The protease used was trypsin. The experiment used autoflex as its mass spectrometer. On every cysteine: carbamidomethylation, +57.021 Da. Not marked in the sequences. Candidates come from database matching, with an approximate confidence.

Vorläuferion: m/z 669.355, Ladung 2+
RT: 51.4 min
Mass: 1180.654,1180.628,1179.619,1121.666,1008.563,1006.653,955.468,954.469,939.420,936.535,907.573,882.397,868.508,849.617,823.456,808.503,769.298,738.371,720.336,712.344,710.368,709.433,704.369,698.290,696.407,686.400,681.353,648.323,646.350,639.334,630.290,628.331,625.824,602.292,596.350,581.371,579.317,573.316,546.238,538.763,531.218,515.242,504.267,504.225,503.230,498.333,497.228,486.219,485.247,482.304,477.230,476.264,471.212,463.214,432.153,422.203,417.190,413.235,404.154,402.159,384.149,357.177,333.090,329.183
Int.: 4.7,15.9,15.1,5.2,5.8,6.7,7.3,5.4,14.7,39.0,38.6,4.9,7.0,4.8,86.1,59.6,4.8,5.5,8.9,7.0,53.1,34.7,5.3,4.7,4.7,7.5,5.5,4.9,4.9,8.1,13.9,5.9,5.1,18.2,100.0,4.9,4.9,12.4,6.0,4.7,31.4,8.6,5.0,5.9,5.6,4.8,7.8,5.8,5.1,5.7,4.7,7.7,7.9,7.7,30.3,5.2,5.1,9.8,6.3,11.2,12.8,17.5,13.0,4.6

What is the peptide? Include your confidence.
SAN(+0.98)GAILAYDITK - highly likely, 95%

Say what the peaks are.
{"476.26": "y4", "639.33": "y5", "710.37": "y6", "823.46": "y7", "936.54": "y8", "1179.62": "y11", "625.82": "y12++", "402.16": "b5", "515.24": "b6", "628.33": "b7", "384.15": "b5-H2O", "497.23": "b6-H2O", "681.35": "b8-H2O", "357.18": "N(+0.98)GAI internal", "463.21": "LAYD internal", "1180.63": "y11 13C"}

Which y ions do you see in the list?
y4, y5, y6, y7, y8, y11 and y12.